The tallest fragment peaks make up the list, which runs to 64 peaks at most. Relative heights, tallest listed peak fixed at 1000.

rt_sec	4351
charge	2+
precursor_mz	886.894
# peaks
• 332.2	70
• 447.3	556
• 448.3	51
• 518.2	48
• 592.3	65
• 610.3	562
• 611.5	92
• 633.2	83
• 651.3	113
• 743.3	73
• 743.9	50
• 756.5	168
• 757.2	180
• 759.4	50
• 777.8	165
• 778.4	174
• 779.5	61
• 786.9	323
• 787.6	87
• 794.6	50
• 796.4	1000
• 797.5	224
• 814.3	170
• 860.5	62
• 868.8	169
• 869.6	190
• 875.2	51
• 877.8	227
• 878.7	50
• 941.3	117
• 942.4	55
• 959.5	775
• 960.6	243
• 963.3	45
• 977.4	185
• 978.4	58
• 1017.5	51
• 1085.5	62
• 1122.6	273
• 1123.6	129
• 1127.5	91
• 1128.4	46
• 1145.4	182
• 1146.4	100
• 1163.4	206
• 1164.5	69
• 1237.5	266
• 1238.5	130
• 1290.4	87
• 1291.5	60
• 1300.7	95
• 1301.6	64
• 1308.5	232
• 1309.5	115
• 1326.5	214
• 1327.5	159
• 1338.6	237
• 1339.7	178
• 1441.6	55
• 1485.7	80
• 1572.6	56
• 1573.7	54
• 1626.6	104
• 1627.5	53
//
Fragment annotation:
  332.2 y3
  447.3 y4
  610.3 y5
  796.4 y6
  959.5 y7
  1122.6 y8
  1237.5 y9
  1338.6 y10
  1485.7 y11
  743.3 y11^2
  1572.6 y12
  786.9 y12^2
  651.3 b6
  814.3 b7
  977.4 b8
  1163.4 b9
  1326.5 b10
  1441.6 b11
  1626.6 b13
  592.3 y5-H2O
  778.4 y6-H2O
  777.8 y12-H2O^2
  518.2 b5-H2O
  633.2 b6-H2O
  1308.5 b10-H2O
  877.8 prec-H2O^2
  448.3 y4 13C
  611.5 y5 13C
  779.5 y6-H2O 13C
  797.5 y6 13C
  960.6 y7 13C
  978.4 b8 13C
  1123.6 y8 13C
  1164.5 b9 13C
  1238.5 y9 13C
  1309.5 b10-H2O 13C
  1327.5 b10 13C
  1339.7 y10 13C
  1573.7 y12 13C
  1627.5 b13 13C
Putative peptide: SLSFTDYYWYN(+0.98)GQK
ID confidence: 98%
Chemical formula: C84H109N17O26 | Calculated monoisotopic mass: 1771.7730 Da | Bonds covered: 11 of 13 | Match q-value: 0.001 | Measured neutral mass: 1771.773 Da | Order not fixed by the main ion series: S1-L2, G12-Q13

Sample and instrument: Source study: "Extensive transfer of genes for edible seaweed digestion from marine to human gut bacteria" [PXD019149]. Sample from Bacteroides thetaiotaomicron. Sample conditions: strain: 3731. Digestion: trypsin. Fragmentation by CID; spectra measured on LTQ Orbitrap Classic. Fragment m/z values are accurate only to about 0.5.